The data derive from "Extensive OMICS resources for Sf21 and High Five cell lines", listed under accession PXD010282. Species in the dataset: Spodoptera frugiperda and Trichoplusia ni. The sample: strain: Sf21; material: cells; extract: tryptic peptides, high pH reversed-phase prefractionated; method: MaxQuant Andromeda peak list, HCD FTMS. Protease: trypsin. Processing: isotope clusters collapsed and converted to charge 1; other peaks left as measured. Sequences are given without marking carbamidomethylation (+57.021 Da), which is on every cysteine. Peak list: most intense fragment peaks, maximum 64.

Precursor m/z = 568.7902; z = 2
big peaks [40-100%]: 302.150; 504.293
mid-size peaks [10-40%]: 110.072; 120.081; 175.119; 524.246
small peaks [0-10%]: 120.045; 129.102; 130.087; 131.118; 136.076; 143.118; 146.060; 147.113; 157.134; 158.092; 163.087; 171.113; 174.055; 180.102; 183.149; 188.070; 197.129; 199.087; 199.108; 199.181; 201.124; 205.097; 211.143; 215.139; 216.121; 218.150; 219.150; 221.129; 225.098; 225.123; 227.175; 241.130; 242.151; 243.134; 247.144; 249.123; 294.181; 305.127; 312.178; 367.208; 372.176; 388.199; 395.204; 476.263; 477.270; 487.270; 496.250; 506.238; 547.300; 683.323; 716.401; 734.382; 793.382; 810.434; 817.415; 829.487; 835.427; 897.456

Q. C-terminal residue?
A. Tryptophan, written W.

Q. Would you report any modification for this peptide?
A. No, none.

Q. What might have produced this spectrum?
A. HSGLEPLTPW
ID confidence: 99%

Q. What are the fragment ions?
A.
302.15  y2
110.07  imm. H
524.25  b5
205.10  y1
225.10  b2
395.20  b4
817.42  b8-H2O
506.24  b5-H2O
496.25  a5
734.38  b7
367.21  a4
835.43  b8